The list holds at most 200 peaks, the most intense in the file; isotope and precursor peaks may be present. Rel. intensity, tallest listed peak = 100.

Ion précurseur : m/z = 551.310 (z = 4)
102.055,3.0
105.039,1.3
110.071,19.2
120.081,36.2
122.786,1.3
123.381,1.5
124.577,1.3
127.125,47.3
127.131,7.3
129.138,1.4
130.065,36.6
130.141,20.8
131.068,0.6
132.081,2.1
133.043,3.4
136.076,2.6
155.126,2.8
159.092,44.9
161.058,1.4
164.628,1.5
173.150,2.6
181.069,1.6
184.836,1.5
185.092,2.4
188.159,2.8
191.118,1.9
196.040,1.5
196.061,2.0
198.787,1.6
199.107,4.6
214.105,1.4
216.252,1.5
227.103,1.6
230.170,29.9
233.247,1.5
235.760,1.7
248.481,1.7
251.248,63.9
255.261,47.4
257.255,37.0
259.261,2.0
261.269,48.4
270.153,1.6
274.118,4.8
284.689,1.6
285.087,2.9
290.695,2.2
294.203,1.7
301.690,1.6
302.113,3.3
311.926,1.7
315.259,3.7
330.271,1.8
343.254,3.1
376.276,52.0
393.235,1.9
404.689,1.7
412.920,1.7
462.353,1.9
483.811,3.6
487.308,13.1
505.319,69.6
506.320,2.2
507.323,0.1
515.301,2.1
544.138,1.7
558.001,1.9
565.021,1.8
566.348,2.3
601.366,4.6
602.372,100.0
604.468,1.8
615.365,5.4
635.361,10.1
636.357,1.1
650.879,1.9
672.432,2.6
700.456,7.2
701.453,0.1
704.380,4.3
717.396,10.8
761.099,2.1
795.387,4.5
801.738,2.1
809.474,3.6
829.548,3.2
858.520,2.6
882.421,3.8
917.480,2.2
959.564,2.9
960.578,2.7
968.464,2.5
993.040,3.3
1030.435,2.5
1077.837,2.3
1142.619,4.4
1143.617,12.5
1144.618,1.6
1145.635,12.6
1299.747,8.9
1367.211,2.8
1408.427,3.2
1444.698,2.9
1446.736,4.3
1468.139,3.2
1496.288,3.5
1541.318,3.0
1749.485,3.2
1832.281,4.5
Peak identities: 102.055 Imm-E; 110.071 Imm-H; 120.081 Imm-F; 127.125 reporter ion; 127.131 reporter ion; 129.138 reporter ion; 130.141 reporter ion; 159.092 Imm-W; 199.107 PE-CO internal; 227.103 PE internal; 230.170 intact tag; 274.118 DW-CO internal; 301.690 y3 2+; 302.113 DW internal; 315.259 a1; 343.254 b1; 376.276 y1; 483.811 b4 2+; 487.308 y2-H2O; 505.319 y2; 506.320 y2 M+1; 507.323 y2 M+2; 602.372 y3; 717.396 y4; 829.548 b3; 1299.747 b7
Candidate: [TMT6plex]-LK[TMT6plex]EHFADWDPEK[TMT6plex] (prob. 99%)
Mods: a TMT 6/10/11-plex tag on the N-terminus, a TMT 6/10/11-plex tag on K2 and a TMT 6/10/11-plex tag on K12
Chemical formula: C94[13C]12H159N20[15N]3O27
Calculated mass: 2201.2089 Da
Protein match: NADH dehydrogenase [ubiquinone] 1 beta subcomplex subunit 11, mitochondrial (MGAL_10B011800, A0A8B6FWT9)
Residues: 62-73
Organism: Mytilus galloprovincialis

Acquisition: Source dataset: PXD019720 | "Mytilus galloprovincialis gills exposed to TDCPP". The biological source of the sample is Mytilus galloprovincialis. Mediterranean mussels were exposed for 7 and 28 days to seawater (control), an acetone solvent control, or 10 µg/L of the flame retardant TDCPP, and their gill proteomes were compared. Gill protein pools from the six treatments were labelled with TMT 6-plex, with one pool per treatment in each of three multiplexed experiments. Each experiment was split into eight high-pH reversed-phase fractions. Conditions of this sample: run type: fraction series; material: gills; mixed conditions: control, solvent control (acetone) and TDCPP 10 µg/L at 7 and 28 days; extract: high pH reversed-phase peptide fraction; fraction: fraction 5. Proteins were proteolysed with trypsin. The mass spectrometer was LTQ Orbitrap Elite.